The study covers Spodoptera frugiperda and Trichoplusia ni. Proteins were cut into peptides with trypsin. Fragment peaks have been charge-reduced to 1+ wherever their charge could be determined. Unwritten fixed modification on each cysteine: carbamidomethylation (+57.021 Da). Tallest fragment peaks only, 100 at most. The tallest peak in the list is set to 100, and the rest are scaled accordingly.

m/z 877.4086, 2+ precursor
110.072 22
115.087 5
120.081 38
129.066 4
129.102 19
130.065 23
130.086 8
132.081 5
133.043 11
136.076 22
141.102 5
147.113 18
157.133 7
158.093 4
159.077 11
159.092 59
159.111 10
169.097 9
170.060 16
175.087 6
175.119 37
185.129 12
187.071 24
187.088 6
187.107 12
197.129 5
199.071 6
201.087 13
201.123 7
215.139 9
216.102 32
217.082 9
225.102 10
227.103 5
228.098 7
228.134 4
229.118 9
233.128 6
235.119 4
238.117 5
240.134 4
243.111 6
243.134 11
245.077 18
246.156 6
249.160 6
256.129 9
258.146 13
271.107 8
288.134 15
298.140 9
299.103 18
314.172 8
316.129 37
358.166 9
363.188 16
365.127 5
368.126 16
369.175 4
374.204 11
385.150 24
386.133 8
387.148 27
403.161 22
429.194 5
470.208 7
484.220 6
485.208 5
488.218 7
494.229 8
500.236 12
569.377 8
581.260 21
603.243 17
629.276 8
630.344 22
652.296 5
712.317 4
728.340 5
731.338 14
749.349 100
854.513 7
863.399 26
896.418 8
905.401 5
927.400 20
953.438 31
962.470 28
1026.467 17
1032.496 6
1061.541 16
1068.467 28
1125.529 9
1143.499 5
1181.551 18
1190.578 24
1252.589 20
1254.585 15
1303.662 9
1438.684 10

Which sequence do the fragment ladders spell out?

The precursor ion at m/z 877.4086 carries charge 2+, so its neutral mass is 1752.803 Da.

y ions read from the C-terminal end; the starting point is water plus a proton (19.018):
y1 147.113: +128.095 = K
y3 363.188: +216.075 = a mass that would fit D + T, or E + S
y4 494.229: +131.041 = M
y5 581.260: +87.031 = S
y6 652.296: +71.036 = A
y7 749.349: +97.053 = P
y8 896.418: +147.069 = F
y9 953.438: +57.020 = G
y10 1068.467: +115.029 = D
y11 1181.551: +113.084 = L/I
y12 1252.589: +71.038 = A
y? 1438.684: +186.095 = a mass that would fit W, or S + V
Last y ion to whole peptide (MH+): 315.13 = a mass that would fit E + W

b ions read from the N-terminal end; the starting point is a proton (1.007):
b2 316.129: +315.122 = a mass that would fit E + W
b3 403.161: +87.032 = S

Joining the ladders at b 403.161 and y 1252.589: 99.07 = V

Sequence with mass gaps: <gap 315.122>SVALDGFPASM<gap 216.075>K. Any L could be I.

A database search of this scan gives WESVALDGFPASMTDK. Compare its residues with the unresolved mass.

315.122: WE, 315.122 by calculation
216.075: TD, 216.075 by calculation
The whole peptide comes to 1752.803 Da, against 1752.803 measured.

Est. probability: 99%
Identified fragments: Imm-F 120.081, y1-H2O 129.102, y1-NH3 130.086, y1 147.113, Imm-W 159.092, internal PAS-H2O 238.117, internal SVA-H2O 240.134, internal PAS 256.129, internal SVA 258.146, a2 288.134, b2 316.129, y3 363.188, b3-H2O 385.150, b3 403.161, b4-H2O 484.220, internal PASMT 488.218, y4 494.229, y5 581.260, internal PASMTD 603.243, y6 652.296, y7-H2O 731.338, y7 749.349, y8 896.418, y9 953.438, y10 1068.467, y11 1181.551, y12 1252.589, y14 1438.684